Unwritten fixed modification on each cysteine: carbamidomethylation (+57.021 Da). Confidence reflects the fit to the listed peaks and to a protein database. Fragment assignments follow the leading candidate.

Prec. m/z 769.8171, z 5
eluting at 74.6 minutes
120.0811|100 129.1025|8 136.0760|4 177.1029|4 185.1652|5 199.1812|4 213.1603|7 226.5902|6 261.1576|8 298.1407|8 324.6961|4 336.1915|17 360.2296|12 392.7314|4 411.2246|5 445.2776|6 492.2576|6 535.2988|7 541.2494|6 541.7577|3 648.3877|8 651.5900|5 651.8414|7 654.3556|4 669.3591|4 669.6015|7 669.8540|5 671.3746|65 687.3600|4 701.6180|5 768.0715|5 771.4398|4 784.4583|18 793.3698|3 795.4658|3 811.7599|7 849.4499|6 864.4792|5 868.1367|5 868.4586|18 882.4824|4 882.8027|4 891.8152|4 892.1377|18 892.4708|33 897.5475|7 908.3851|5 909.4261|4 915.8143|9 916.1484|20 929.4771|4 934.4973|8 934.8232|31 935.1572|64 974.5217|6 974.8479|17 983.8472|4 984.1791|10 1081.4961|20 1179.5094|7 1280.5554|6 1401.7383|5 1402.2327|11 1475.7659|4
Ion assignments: imm F 120.0811; y1-H2O 129.1025; imm Y 136.0760; y2 261.1576; internal PEA 298.1407; y6^2+ 336.1915; y7^2+ 392.7314; internal IPEA 411.2246; y4 445.2776; y6-NH3 654.3556; y6 671.3746; y7 784.4583; y17-H2O^2+ 892.4708; y8 897.5475; b25^3+ 934.4973
Best match: KPENFAKYQAFELIHARWAMLGAAGFIIPEALNK
Confidence: 0.60

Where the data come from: The sample under study is from Arabidopsis thaliana. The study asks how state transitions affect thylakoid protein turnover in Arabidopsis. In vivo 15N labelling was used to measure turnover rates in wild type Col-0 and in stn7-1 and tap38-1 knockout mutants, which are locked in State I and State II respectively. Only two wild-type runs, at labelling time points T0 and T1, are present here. Sample details: strain: Col-0; genotype: wild type; treatment: 15N metabolic labelling. The digest was prepared with trypsin. Instrument and fragmentation method: Orbitrap Exploris 240, HCD.